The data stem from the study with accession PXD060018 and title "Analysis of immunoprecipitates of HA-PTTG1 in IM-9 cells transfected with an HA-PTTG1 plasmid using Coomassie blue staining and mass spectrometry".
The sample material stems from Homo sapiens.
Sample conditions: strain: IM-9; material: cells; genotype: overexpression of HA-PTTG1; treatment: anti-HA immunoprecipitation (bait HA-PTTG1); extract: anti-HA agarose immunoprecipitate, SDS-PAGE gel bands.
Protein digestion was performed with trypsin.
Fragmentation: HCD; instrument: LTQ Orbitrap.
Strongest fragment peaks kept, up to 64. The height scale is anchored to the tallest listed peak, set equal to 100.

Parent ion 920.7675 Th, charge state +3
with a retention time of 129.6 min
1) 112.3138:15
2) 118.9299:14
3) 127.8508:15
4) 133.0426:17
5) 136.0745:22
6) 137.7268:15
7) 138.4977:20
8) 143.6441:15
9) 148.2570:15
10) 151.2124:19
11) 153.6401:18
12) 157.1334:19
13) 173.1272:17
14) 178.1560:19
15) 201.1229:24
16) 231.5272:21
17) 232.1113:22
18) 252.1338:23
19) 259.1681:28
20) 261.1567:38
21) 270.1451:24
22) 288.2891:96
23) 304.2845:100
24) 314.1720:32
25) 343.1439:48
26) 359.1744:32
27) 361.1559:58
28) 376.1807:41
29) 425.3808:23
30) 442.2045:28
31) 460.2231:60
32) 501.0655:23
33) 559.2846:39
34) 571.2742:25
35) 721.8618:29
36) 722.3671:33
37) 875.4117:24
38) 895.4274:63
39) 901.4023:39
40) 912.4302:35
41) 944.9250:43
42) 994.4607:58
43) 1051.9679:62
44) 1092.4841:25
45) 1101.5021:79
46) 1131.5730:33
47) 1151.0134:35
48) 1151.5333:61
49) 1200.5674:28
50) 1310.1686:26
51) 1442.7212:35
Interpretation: VTC(cam)VVVDVSEDDPDVHVSWFVDNK (99%)
PTMs: carbamidomethylation on C3
Elemental formula: C121H182N30O42S
Theoretical neutral mass: 2759.2749 Da
Bond coverage: 13 of 23
Measured neutral mass: 2759.281 Da
Order taken from the database: V1-T2, E10-D12, P13-V15, H16-V17, S18-V21, N23-K24
Identified fragments:
  261.1567 y2
  376.1807 y3
  895.4274 y7
  1131.5730 y9
  1442.7212 y12
  721.8618 y12 2+
  901.4023 y15 2+
  944.9250 y16 2+
  994.4607 y17 2+
  1051.9679 y18 2+
  1101.5021 y19 2+
  1200.5674 y21 2+
  201.1229 b2
  361.1559 b3
  460.2231 b4
  559.2846 b5
  1092.4841 y19-H2O 2+
  343.1439 b3-H2O
  442.2045 b4-H2O
  173.1272 a2
  314.1720 int(VVD)
  359.1744 int(C(cam)VV)
  133.0426 C(cam) immonium
  722.3671 y12 2+ 13C